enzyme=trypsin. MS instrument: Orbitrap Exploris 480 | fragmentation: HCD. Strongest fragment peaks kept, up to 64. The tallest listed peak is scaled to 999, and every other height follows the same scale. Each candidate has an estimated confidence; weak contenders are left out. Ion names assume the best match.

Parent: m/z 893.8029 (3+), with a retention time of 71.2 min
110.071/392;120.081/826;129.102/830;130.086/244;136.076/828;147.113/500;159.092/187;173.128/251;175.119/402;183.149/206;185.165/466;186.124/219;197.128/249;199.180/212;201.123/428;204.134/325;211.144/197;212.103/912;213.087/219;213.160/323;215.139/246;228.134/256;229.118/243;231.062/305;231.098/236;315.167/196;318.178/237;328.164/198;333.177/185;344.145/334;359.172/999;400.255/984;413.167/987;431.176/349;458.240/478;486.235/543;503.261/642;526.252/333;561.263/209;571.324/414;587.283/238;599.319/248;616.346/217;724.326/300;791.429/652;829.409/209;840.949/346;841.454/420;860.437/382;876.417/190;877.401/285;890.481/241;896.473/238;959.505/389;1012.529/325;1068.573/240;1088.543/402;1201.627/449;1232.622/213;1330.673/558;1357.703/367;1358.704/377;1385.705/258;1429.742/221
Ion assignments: 147.113 -> y1 +K, 204.134 -> y2 +G, 333.177 -> y3 +E, 791.429 -> y7, 1385.705 -> y12, 840.949 -> y15++ +PVV, 1068.573 -> y19++, 231.062 -> b2 +DD, 344.145 -> b3 +L, 431.176 -> b4 +S, 129.102 -> y1-H2O, 130.086 -> y1-NH3, 186.124 -> y2-H2O, 315.167 -> y3-H2O, 896.473 -> y16-NH3++, 413.167 -> b4-H2O, 526.252 -> b5-H2O, 110.071 -> immonium H, 120.081 -> immonium F, 841.454 -> y15++ isotope
Candidate sequences:
* DDLSLIDVQPVVHQTEVPFTIEGK [good]
Calculated mass: 2678.3803 Da
Mass error: +2.4 ppm
Explained intensity: 34%
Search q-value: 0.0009